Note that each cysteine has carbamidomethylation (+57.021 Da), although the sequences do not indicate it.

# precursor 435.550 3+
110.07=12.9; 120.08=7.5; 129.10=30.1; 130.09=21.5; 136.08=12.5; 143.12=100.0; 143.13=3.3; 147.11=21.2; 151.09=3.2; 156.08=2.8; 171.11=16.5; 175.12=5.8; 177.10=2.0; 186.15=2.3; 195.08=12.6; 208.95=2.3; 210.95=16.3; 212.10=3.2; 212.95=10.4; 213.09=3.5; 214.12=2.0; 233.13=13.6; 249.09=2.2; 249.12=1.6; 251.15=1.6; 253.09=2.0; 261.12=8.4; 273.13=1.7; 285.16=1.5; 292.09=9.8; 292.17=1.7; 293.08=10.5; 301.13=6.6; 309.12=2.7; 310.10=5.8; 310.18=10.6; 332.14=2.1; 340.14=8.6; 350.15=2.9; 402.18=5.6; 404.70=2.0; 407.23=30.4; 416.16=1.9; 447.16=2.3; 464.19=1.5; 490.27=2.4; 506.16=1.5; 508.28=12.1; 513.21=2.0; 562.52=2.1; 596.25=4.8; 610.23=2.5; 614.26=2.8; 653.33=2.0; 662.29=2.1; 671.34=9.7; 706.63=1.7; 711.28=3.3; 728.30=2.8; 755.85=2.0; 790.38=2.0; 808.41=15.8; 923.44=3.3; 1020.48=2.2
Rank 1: AVNPDHYTPYK (99%)
Mods: none; Formula: C60H85N15O18; Intensity explained: 73%; Bonds covered: 9 of 10; Protein: Protein O-linked-mannose beta-1,4-N-acetylglucosaminyltransferase 2 (POMGNT2, Q8NAT1); Location: 368-378; Protein's organism: Homo sapiens; Observed mass: 1303.628 Da; Residues whose order the peaks leave open: A1-V2
Peak annotations:
* 147.11 = y_1
* 310.18 = y_2
* 407.23 = y_3
* 508.28 = y_4
* 671.34 = y_5
* 808.41 = y_6
* 404.70 = y_6²⁺
* 923.44 = y_7
* 1020.48 = y_8
* 171.11 = b_2
* 285.16 = b_3
* 129.10 = y_1-H2O
* 130.09 = y_1-NH3
* 292.17 = y_2-H2O
* 490.27 = y_4-H2O
* 653.33 = y_5-H2O
* 790.38 = y_6-H2O
* 143.12 = a_2
* 212.10 = internal NP
* 213.09 = internal PD
* 214.12 = internal VN
* 233.13 = internal PY-CO
* 253.09 = internal DH
* 261.12 = internal PY
* 273.13 = internal HY-CO
* 301.13 = internal HY
* 350.15 = internal PDH
* 402.18 = internal HYT
* 416.16 = internal DHY
* 464.19 = internal NPDH
* 513.21 = internal PDHY
* 614.26 = internal PDHYT
* 110.07 = H immonium
* 136.08 = Y immonium

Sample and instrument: Sampled organism(s): Homo sapiens. Precursors were fragmented using HCD.